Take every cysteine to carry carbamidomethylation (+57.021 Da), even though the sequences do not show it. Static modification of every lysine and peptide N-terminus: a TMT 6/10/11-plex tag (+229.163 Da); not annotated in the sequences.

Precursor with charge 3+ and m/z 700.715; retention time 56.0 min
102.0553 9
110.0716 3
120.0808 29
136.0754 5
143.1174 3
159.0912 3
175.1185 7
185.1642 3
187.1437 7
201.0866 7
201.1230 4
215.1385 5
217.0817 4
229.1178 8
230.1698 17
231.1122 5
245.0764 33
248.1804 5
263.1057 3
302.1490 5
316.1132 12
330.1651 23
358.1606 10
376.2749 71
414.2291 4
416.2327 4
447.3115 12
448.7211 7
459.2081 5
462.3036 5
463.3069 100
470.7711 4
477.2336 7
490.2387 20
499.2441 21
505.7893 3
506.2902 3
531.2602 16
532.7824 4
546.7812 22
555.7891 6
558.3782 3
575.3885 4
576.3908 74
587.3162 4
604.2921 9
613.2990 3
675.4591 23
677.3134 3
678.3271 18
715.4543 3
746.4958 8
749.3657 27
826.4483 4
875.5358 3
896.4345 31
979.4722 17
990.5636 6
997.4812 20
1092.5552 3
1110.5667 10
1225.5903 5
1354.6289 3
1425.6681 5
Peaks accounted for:
102.0553	imm(E)
120.0808	imm(F)
187.1437	internal-TI-28
201.0866	internal-EA
201.1230	internal-LS
215.1385	internal-TI
217.0817	internal-EN(deam)-28
229.1178	internal-ID
230.1698	tag ion
245.0764	internal-EN(deam)
316.1132	internal-DEA
330.1651	internal-TID
358.1606	internal-IDE
376.2749	y1
416.2327	b2
459.2081	internal-TIDE
463.3069	y2
477.2336	internal-FTID
531.2602	b3
558.3782	y3-18
576.3908	y3
675.4591	y4
678.3271	b4
746.4958	y5
749.3657	b5
875.5358	y6
896.4345	b6
979.4722	b7-18
990.5636	y7
997.4812	b7
1092.5552	b8-18
1110.5667	b8
1225.5903	b9
1354.6289	b10
1425.6681	b11
Plausible peptides:
1) GEN(deam)FAFTIDEAVLSK [firm, 99%]
Calculated mass: 2099.1192 Da; Bond coverage: 13 of 14; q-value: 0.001

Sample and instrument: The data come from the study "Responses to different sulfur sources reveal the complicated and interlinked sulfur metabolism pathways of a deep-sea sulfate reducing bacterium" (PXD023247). The sample was prepared from Oceanidesulfovibrio marinus. Protease used: trypsin. Tandem mass spectra were obtained on Q Exactive Plus by means of HCD fragmentation.